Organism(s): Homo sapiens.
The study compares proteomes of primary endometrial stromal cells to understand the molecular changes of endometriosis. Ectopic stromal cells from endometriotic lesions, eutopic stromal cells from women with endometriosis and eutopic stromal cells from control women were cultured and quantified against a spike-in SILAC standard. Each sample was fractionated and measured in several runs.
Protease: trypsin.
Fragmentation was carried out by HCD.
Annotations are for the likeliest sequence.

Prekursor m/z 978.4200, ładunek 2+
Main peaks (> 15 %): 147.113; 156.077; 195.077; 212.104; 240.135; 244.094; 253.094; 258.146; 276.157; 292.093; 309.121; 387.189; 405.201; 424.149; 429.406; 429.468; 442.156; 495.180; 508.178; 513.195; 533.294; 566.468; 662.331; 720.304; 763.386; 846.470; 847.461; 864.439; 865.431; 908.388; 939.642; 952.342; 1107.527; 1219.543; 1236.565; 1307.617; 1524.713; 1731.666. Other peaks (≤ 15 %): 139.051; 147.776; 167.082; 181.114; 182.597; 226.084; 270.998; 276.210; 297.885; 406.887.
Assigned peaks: 147.113 y1, 276.157 y2, 405.201 y3, 533.294 y4, 662.331 y5, 763.386 y6, 864.439 y7, 1107.527 y9, 1236.565 y10, 1307.617 y11, 258.146 y2-H2O, 387.189 y3-H2O, 1219.543 y10-NH3
Leading candidate: (+43.01)-M(+15.99)QNDTAENETTEKEEK (very likely, 90%)
Formula: C75H122N22O37S
Theoretical neutral mass: 1954.8062 Da
Mass error: +9.8 ppm
Bonds covered: 10 of 15
Protein: Caldesmon (CALD1, Q05682)
Location: 137-152
Measured neutral mass: 1954.825 Da
Residues the ladder does not order: M1-T5, N8-E9